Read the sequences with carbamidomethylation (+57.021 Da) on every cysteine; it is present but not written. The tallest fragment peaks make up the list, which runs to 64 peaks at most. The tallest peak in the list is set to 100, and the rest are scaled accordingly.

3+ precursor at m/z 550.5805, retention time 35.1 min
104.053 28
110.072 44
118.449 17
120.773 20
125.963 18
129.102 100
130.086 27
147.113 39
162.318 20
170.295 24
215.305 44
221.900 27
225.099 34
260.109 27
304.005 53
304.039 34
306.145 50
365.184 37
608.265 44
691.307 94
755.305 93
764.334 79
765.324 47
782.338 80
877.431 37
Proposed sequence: LNSHNESIM[Oxidation]QDMSK
Confidence in the match: high
PTMs: oxidation on M9; Theoretical neutral mass: 1648.7185 Da; Precursor error: +0.7 ppm; Bonds covered: 5 of 13; Protein: MotA/TolQ/ExbB proton channel domain-containing protein (HCBAA847_1200, A0AAI8MNA7); Residues: 454-467; Species: Helicobacter cinaedi; Residues the ladder does not order: L1-S7, Q10-D11, M12-S13
Identified fragments: 104.053 imm(M); 110.072 imm(H); 129.102 y1-H2O; 130.086 y1-NH3; 147.113 y1; 225.099 int. SH; 365.184 y3; 608.265 y5; 691.307 y6-CH4SO; 755.305 y6; 764.334 b7-H2O; 765.324 b7-NH3; 782.338 b7

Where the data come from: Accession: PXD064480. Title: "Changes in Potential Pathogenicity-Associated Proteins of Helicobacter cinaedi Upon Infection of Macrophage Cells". Origin (species): Helicobacter cinaedi CCUG 18818 = ATCC BAA-847. Conditions of this sample: strain: ATCC BAA-847. Proteins were subjected to digestion with trypsin. The experiment used Q Exactive HF as its mass spectrometer.